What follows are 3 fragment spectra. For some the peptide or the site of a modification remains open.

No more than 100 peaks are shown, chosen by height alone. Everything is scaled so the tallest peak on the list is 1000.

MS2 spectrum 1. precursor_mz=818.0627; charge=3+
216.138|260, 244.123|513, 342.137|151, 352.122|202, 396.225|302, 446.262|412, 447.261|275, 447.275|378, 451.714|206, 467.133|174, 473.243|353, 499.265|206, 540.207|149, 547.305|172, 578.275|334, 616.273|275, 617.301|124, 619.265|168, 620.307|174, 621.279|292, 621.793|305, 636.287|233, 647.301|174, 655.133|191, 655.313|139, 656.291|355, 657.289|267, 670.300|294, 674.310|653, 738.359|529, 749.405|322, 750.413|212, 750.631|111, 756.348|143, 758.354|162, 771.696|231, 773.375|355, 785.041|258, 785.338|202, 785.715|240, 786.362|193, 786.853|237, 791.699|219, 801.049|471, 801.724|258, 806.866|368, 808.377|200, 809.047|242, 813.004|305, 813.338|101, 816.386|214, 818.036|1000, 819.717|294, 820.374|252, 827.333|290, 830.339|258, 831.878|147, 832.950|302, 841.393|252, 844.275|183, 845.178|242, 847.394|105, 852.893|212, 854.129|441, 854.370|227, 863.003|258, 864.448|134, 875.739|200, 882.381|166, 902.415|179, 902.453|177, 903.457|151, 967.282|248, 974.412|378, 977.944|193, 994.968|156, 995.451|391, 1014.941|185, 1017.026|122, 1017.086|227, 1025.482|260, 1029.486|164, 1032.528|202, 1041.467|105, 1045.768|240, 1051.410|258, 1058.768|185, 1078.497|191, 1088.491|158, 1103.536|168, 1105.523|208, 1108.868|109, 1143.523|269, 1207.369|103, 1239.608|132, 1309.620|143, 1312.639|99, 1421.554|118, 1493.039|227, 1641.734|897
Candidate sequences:
  (cam)-SVQTNSVQNQGSSSQNTTTPTTK [40%]
  none of these [60%]
Fragment annotation: 216.138 a_2, 446.262 y_4, 473.243 b_4, 547.305 y_5, 655.313 y_13^2+, 656.291 b_6-H2O, 657.289 b_6-H2O isotope, 674.310 b_6, 749.405 y_7, 750.413 y_7 isotope, 756.348 b_7-NH3, 773.375 b_7, 831.878 y_16-NH3^2+, 1143.523 b_10, 1309.620 y_13

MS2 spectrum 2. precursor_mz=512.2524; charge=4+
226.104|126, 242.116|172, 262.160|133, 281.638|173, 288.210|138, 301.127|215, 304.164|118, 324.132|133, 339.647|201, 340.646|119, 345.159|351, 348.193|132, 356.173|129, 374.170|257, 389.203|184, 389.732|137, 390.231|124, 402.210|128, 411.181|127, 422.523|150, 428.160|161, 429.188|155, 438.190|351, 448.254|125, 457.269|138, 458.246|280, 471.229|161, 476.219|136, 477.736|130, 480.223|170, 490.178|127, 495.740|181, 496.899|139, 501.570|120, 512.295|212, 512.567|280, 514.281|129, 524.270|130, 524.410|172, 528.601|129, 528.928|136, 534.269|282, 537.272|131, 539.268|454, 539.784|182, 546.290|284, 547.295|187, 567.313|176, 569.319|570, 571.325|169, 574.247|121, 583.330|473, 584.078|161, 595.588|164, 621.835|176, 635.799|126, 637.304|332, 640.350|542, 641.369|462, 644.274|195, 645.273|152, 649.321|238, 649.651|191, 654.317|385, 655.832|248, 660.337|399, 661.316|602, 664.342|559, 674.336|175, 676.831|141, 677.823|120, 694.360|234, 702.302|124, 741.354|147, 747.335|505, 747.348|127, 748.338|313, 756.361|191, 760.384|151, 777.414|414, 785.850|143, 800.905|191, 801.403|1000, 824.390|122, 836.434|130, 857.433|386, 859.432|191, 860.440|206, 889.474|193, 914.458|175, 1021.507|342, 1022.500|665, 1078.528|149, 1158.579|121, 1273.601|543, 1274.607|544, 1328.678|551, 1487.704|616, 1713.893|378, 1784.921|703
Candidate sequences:
  TC(cam)AILC(cam)HIYHHALH(cam)SR [65%]
  TC(cam)AILC(cam)HIYHH(cam)ALHSR [5%]
  none of these [30%]
Same sequence; the site is what is uncertain.
Fragment annotation (top candidate): 345.159 int. C(cam)AI, 389.203 y_6^2+, 411.181 int. LC(cam)H, 438.190 int. YHH, 458.246 int. C(cam)AIL, 534.269 y_12^3+, 539.268 y_8^2+, 569.319 y_4, 574.247 int. C(cam)HIY, 640.350 y_5, 655.832 y_10-NH3^2+, 664.342 y_10^2+, 760.384 y_6-NH3, 777.414 y_6, 800.905 y_12^2+, 857.433 y_13^2+, 914.458 y_7, 1487.704 y_11, 1713.893 y_13, 1784.921 y_14

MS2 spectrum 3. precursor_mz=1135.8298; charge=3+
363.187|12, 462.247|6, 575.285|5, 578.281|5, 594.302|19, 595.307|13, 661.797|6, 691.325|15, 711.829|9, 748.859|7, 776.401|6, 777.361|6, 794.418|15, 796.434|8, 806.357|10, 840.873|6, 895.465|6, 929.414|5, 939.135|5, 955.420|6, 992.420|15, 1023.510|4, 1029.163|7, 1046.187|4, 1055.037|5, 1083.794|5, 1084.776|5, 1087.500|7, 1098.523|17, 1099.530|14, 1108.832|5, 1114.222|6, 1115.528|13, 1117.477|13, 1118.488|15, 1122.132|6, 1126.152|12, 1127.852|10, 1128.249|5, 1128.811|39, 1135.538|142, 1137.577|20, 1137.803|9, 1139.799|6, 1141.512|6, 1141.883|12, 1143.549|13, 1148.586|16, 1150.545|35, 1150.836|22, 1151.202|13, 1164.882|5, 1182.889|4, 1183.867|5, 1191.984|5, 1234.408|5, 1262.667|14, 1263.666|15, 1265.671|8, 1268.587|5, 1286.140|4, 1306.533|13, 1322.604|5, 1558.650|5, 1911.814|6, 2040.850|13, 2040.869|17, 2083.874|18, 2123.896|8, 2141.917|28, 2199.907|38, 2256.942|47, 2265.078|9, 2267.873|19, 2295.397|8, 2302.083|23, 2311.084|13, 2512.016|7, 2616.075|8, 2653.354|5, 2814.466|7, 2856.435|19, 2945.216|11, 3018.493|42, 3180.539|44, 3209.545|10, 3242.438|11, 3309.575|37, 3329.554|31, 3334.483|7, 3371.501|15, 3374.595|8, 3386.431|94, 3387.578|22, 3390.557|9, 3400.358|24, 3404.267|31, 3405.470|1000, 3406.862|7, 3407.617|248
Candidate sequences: none found

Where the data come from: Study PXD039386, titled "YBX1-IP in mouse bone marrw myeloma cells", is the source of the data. organism=Mus musculus. Cell lysis, YBX1 immunoprecipitation, SDS-PAGE, in-gel reduction (DTT), alkylation (iodoacetamide) and trypsin digestion, peptide extraction with acetonitrile/formic acid; LC-MS/MS on Q Exactive HF. The sample: material: bone marrow myeloma cells; treatment: immunoprecipitation with anti-YBX1 antibody; extract: YBX1 immunoprecipitate, in-gel trypsin digest. enzyme=trypsin. The instrument in this experiment was Q Exactive HF; ions were fragmented by CID.